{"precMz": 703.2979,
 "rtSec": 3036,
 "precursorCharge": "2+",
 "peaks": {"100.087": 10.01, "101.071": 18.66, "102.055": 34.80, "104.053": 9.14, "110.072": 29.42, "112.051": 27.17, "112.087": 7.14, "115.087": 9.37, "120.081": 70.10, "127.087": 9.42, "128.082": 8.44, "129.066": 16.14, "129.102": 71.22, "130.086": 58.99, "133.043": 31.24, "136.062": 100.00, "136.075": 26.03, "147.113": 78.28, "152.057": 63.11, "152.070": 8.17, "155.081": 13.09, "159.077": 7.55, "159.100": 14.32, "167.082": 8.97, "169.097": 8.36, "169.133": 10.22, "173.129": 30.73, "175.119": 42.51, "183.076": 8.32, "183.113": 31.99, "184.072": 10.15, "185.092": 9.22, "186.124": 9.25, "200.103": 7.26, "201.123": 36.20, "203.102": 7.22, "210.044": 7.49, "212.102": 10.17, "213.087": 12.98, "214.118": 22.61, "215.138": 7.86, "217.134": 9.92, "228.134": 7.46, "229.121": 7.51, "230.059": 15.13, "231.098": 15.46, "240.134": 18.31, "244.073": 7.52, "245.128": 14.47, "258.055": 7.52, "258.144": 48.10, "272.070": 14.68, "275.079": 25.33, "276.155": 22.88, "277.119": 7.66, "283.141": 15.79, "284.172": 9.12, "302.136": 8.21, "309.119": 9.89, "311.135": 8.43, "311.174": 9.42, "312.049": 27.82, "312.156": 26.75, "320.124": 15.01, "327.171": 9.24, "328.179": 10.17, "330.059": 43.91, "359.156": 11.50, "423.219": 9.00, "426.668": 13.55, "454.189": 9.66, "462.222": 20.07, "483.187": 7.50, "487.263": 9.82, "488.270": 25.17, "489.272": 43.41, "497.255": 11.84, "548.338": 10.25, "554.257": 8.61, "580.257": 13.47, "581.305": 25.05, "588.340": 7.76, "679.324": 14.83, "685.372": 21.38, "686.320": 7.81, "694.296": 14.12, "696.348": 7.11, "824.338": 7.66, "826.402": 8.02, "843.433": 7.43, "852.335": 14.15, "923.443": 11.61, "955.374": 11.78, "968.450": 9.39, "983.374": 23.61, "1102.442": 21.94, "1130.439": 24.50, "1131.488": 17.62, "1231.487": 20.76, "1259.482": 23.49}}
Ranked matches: {"C[Carbamidomethyl]NYEREMFEK": 0.98}
Formula: C59H88N16O20S2
Precursor mass error: +0.7 ppm
Bond coverage: 6 of 9
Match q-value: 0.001
Order not shown by the fragments: C1-N2, E4-E6
What each peak is: 102.06 imm(E) | 104.05 imm(M) | 112.09 imm(R-NH3) | 120.08 imm(F) | 129.10 y1-H2O+ | 130.09 y1-NH3+ | 133.04 a1+ | 136.08 imm(Y) | 147.11 y1+ | 258.06 b2-NH3+ | 258.14 y2-H2O+ | 275.08 b2+ | 276.16 y2+ | 423.22 y3+ | 426.67 b6++ | 483.19 b7-H2O++ | 694.30 p-H2O++ | 824.34 a6+ | 852.34 b6+ | 955.37 a7+ | 968.45 y7+ | 983.37 b7+ | 1102.44 a8+ | 1130.44 b8+ | 1231.49 a9+ | 1259.48 b9+

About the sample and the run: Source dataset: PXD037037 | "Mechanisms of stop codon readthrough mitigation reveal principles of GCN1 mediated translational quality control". Species listed for the study: Caenorhabditis elegans and Homo sapiens. Digestion of the proteins employed trypsin. Mass spectrometer Q Exactive HF, fragmentation HCD.